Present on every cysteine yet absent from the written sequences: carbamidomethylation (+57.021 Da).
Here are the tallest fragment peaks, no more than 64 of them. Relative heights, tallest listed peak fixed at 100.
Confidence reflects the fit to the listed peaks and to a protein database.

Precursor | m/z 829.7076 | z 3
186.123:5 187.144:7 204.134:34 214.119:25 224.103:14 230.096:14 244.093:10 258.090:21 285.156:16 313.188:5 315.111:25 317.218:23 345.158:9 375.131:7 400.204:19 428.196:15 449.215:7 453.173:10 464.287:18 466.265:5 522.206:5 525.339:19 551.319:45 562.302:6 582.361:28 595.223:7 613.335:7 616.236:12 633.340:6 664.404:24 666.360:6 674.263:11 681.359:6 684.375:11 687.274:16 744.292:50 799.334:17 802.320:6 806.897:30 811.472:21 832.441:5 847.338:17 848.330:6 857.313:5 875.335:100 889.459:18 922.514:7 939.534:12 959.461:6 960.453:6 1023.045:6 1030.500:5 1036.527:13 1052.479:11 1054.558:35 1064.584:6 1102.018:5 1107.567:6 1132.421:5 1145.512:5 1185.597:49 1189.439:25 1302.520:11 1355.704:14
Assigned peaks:
| m/z | ion |
|---|---|
| 204.134 | y2 +GK |
| 317.218 | y3 +L |
| 464.287 | y4 +F |
| 551.319 | y5 +S |
| 664.404 | y6 +I |
| 811.472 | y7 +F |
| 939.534 | y8 +Q |
| 1054.558 | y9 +D |
| 1185.597 | y10 +M |
| 1355.704 | y12 +GI |
| 806.897 | y14 2+ +PC |
| 453.173 | b4 |
| 616.236 | b5 +Y |
| 687.274 | b6 +A |
| 744.292 | b7 +G |
| 875.335 | b8 +M |
| 1132.421 | b10 +PC |
| 1189.439 | b11 +G |
| 595.223 | b11 2+ |
| 1302.520 | b12 +I |
| 186.123 | y2-H2O |
| 847.338 | a8 |
| 230.096 | PC-CO internal |
| 244.093 | DQ internal |
| 258.090 | PC internal |
| 315.111 | PCG internal |
| 375.131 | MDQ internal |
| 428.196 | PCGI internal |
| 674.263 | PCGIMD internal |
Best candidate: AEHDYAGMPCGIMDQFISFLGK 99%
PTMs: only the fixed ones | Monoisotopic mass: 2486.1069 Da | Precursor mass error: -2.4 ppm | Explained intensity: 66% | Cleavages seen: 16 of 21 | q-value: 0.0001 | Taxon: Psylliodes chrysocephalus | Residues whose order the peaks leave open: A1-D4, P9-C10, G21-K22

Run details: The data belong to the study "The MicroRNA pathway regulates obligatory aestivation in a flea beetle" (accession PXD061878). The sample comes from Psylliodes chrysocephalus. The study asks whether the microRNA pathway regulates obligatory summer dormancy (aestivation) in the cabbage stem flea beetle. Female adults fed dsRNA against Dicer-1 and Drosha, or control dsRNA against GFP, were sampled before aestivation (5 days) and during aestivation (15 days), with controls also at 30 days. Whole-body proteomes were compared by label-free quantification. Whole bodies of four females pooled, urea/thiourea extraction, chloroform/methanol precipitation, trypsin digestion in RapiGest, C18 StageTip cleanup; nano-LC reversed phase on Q Exactive HF, data-dependent top-10 HCD, label-free quantification in MaxQuant. The sample: material: whole body, adult females (pool of 4). The digest was prepared with trypsin. Which fragmentation method? HCD.